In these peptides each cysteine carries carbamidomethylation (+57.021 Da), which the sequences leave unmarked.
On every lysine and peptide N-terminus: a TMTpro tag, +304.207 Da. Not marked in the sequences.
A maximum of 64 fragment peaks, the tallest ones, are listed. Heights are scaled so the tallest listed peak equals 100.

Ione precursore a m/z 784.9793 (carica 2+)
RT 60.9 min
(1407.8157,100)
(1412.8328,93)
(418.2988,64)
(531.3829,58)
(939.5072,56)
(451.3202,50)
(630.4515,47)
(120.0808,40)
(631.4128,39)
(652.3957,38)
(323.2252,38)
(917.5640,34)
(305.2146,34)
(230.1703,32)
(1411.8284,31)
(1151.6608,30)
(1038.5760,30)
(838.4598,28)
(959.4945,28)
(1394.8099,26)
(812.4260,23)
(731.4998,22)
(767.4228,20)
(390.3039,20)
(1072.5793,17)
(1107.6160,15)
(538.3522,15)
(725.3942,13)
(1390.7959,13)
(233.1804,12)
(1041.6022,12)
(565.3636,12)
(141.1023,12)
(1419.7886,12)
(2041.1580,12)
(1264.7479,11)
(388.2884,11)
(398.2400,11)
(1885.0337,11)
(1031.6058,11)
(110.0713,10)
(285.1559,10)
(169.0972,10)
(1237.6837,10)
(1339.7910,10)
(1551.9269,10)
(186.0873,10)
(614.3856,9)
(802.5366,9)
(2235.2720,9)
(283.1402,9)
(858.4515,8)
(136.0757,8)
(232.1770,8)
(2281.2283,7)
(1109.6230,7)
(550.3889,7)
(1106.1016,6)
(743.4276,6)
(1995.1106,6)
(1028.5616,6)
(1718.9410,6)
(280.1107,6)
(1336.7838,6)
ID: LLVTADNSK
Confidence in the match: very strong
Could also be: -
Chemical formula: C57[13C]14H123N13[15N]4O21 | Calculated mass: 1567.9431 Da | From protein: Sodium-driven chloride bicarbonate exchanger (Slc4a10, Q80ZA5) | Location: 1096-1104 | Precursor neutral mass: 1567.944 Da | Termini: one end was not made by the enzyme
Peak assignments: 451.3202 is y1; 538.3522 is y2; 652.3957 is y3; 767.4228 is y4; 838.4598 is y5; 939.5072 is y6; 1038.5760 is y7; 1151.6608 is y8; 418.2988 is b1; 531.3829 is b2; 630.4515 is b3; 731.4998 is b4; 802.5366 is b5; 917.5640 is b6; 1031.6058 is b7; 390.3039 is a1; 305.2146 is cleaved tag

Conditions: The sample was prepared from Rattus norvegicus. Conditions of this sample: material: hippocampus; time: young adult (8 weeks old at start); tmt mix: ethanol gavage and water gavage rats; fraction: 13. Protein cleavage by trypsin. Instrument = Q Exactive HF.